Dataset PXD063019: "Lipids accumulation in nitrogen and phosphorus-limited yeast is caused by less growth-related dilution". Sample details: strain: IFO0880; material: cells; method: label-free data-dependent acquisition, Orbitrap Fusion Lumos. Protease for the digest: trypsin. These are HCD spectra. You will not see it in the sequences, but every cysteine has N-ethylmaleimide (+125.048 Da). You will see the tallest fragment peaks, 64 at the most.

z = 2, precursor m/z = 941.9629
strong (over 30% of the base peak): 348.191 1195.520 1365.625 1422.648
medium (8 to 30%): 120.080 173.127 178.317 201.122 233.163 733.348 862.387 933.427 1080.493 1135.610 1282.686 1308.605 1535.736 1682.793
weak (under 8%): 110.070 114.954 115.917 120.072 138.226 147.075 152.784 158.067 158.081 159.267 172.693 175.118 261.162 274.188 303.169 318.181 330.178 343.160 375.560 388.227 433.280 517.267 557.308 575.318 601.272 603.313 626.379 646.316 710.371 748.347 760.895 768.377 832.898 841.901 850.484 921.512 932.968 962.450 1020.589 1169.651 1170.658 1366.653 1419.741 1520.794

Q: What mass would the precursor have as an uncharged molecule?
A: The m/z less the proton mass (1.00728), all multiplied by 2, is 1881.911 Da.

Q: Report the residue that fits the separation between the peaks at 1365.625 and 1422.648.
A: A residue mass of 57.021, that of glycine (G), matches the observed gap of 57.023.

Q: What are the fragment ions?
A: 120.080: immonium F, 173.127: a2, 175.118: y1, 201.122: b2, 274.188: y2, 318.181: int. FIG, 330.178: b3-H2O, 343.160: int. ENV, 348.191: b3, 388.227: y3, 517.267: y4, 557.308: b6-H2O, 575.318: b6, 646.316: y5, 733.348: y6, 768.377: y14²⁺, 832.898: y15-H2O²⁺, 841.901: y15²⁺, 862.387: y7, 932.968: p-H2O²⁺, 933.427: y8, 1080.493: y9, 1195.520: y10, 1308.605: y11, 1365.625: y12, 1366.653: b13, 1422.648: y13, 1535.736: y14, 1682.793: y15

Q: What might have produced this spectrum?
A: TVFIGGLDFAESEENVR
Reliability: near certain

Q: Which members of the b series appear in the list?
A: b2, b3, b6 and b13.

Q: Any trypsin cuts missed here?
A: None were missed.